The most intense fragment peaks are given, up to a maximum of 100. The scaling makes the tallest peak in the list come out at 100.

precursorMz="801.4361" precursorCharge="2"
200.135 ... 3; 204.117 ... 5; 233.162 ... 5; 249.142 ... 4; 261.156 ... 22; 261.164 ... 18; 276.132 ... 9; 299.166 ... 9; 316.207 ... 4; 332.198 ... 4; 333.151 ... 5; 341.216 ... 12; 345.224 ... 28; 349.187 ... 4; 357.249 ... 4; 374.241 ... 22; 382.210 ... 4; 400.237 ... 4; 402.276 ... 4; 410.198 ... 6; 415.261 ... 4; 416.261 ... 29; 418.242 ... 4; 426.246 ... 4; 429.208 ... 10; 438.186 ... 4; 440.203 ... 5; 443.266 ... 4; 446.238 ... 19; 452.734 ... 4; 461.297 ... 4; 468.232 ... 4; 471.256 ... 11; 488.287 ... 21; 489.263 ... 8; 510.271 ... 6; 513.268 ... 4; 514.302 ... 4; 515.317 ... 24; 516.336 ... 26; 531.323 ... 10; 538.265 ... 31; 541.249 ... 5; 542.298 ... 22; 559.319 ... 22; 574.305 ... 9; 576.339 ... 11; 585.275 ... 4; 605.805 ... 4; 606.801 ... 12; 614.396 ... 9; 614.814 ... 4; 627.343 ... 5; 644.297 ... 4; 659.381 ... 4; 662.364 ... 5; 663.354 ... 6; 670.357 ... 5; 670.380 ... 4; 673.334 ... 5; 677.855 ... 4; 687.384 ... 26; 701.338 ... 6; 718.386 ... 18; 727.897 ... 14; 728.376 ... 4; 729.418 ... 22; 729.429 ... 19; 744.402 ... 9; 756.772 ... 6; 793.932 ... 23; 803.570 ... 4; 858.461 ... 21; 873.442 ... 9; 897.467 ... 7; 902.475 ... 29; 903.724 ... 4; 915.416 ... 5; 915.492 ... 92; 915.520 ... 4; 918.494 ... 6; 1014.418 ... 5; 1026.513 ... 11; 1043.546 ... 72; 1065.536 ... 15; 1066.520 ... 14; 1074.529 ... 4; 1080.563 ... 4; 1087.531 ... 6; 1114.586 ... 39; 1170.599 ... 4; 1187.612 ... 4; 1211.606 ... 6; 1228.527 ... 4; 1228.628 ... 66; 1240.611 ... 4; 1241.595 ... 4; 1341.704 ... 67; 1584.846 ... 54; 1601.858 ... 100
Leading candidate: FLINAQGEDVVAGIR (almost certain, 99%)
Molecular formula: C71H116N20O22
Monoisotopic mass: 1600.8573 Da
Matched intensity: 59%
Backbone bonds with an ion: 12 of 14
Measured neutral mass: 1600.858 Da
Specificity: one end was not made by the enzyme
Residues the ladder does not order: G13-R15
Labelled peaks: a2 (233.162), b2 (261.156), internal-LIN (341.216), y3 (345.224), b3 (374.241), y4 (416.261), b4-NH3 (471.256), b4 (488.287), y10-H2O++ (513.268), a5 (531.323), b5-NH3 (542.298), b5 (559.319), y12-H2O++ (605.805), y6 (614.396), y12++ (614.814), a6 (659.381), y13-H2O++ (662.364), b6-NH3 (670.357), b6 (687.384), y14++ (727.897), y7 (729.429), b7 (744.402), y8 (858.461), b8 (873.442), y9-H2O (897.467), y9 (915.492), y10-NH3 (1026.513), y10 (1043.546), b10 (1087.531), y11 (1114.586), y12-NH3 (1211.606), y12 (1228.628), b12-NH3 (1240.611), y13 (1341.704), prec (1601.858)

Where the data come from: The analysed material came from Caulobacter vibrioides NA1000. Conditions of this sample: strain: NA1000; medium: PYE. Proteolysis was carried out with trypsin. The mass spectrometer used for acquisition was timsTOF Pro.